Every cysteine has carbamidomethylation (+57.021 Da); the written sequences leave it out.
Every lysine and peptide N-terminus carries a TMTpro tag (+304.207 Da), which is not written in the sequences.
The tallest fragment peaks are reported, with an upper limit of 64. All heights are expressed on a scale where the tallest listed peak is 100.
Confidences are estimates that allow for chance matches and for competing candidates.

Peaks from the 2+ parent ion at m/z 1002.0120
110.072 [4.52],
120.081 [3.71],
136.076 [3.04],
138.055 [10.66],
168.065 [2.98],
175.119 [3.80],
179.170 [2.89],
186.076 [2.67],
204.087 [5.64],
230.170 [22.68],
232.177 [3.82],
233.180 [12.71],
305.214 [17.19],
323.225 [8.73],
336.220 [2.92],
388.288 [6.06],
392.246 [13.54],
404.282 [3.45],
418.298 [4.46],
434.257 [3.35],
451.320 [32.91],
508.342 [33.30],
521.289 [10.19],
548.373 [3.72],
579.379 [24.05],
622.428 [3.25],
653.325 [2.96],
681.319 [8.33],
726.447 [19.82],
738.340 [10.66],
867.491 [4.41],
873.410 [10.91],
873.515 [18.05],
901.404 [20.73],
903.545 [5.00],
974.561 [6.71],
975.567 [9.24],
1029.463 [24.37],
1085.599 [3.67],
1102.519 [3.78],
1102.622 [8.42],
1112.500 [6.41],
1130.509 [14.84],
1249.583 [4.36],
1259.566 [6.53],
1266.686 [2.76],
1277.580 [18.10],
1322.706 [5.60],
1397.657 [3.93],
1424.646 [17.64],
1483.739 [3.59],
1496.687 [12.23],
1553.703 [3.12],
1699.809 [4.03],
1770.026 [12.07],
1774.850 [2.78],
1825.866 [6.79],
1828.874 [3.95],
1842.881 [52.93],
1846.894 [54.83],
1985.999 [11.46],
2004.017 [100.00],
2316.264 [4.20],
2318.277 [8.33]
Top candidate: SECGYQTFFAGK
Match confidence: 99%
Also possible: n/a
Mods: only the fixed ones | Monoisotopic mass: 2002.0115 Da | Explained intensity: 46% | Bond coverage: 11 of 11 | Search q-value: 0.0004 | From protein: N-acetylglucosamine-6-sulfatase (GNS, A0A9F2R1G9) | Protein positions: 143-154 | Taxon: Python bivittatus | Neutral mass: 2002.009 Da | Stretches of unproven order: none
Peak identities:
* 120.081 = imm. F
* 136.076 = imm. Y
* 305.214 = cleaved tag
* 392.246 = b(1)
* 451.320 = y(1)
* 508.342 = y(2)
* 521.289 = b(2)
* 579.379 = y(3)
* 653.325 = a(3)
* 681.319 = b(3)
* 726.447 = y(4)
* 738.340 = b(4)
* 873.410 = a(5)
* 873.515 = y(5)
* 901.404 = b(5)
* 974.561 = y(6)
* 1029.463 = b(6)
* 1085.599 = y(7)-NH3
* 1102.519 = a(7)
* 1102.622 = y(7)
* 1112.500 = b(7)-H2O
* 1130.509 = b(7)
* 1249.583 = a(8)
* 1259.566 = b(8)-H2O
* 1277.580 = b(8)
* 1322.706 = y(9)
* 1424.646 = b(9)

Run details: The analysed material came from Python bivittatus. Sample conditions: material: heart ventricle tissue; mixed: pooled feeding timepoints (TMT multiplex). Protein digestion was performed with trypsin. Data acquired on Q Exactive HF-X. Fragments with a clear isotope pattern were recalculated as singly charged ions.